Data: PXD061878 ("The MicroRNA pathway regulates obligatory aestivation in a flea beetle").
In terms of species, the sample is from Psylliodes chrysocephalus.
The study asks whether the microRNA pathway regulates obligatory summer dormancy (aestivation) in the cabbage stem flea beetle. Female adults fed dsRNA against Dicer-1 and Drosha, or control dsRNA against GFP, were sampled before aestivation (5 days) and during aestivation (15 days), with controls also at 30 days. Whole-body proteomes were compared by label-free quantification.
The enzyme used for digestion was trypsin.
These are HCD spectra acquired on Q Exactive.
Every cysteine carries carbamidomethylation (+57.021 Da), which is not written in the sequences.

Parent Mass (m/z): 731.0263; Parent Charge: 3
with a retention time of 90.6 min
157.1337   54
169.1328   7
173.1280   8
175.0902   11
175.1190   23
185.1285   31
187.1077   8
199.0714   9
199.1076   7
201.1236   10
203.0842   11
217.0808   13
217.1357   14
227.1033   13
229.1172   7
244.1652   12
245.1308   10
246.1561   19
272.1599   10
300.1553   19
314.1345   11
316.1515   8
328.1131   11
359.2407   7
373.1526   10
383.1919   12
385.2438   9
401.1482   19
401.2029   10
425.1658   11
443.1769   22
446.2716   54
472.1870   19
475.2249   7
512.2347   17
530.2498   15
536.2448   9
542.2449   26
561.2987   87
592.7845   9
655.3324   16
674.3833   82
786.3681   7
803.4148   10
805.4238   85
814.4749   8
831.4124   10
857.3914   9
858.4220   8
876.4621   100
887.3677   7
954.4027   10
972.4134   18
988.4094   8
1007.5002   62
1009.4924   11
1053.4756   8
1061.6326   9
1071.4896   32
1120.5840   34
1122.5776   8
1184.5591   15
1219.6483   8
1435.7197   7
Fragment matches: 175.1190 y1 +R | 246.1561 y2 +A | 359.2407 y3 +L | 446.2716 y4 +S | 561.2987 y5 +D | 674.3833 y6 +L | 805.4238 y7 +M | 876.4621 y8 +A | 1007.5002 y9 +M | 1120.5840 y10 +L | 1219.6483 y11 +V | 1435.7197 y13 +SE | 831.4124 y15 2+ +PE | 185.1285 b2 +AI | 300.1553 b3 +D | 401.2029 b4 +T | 530.2498 b5 +E | 972.4134 b9 | 1071.4896 b10 +V | 1184.5591 b11 +L | 383.1919 b4-H2O | 512.2347 b5-H2O | 954.4027 b9-H2O | 1053.4756 b10-H2O | 157.1337 a2 | 272.1599 a3 | 173.1280 internal-SL-CO | 175.0902 internal-MA-CO | 199.0714 internal-DT-H2O | 199.1076 internal-EP-CO | 201.1236 internal-SL | 203.0842 internal-MA | 217.0808 internal-DT | 217.1357 internal-LM-CO | 227.1033 internal-EP | 229.1172 internal-ID | 245.1308 internal-LM | 314.1345 internal-PES | 316.1515 internal-SEV | 443.1769 internal-DTEP | 542.2449 internal-PESEV | 655.3324 internal-PESEVL
Best candidate: AIDTEPESEVLMAMLDSLAR
Match confidence: high
Could also be: none close
Modified residues: none
Molecular formula: C92H155N23O34S2
Calculated monoisotopic mass: 2190.0548 Da
Mass error: +1.0 ppm
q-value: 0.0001
Organism: Psylliodes chrysocephalus
Precursor neutral mass: 2190.057 Da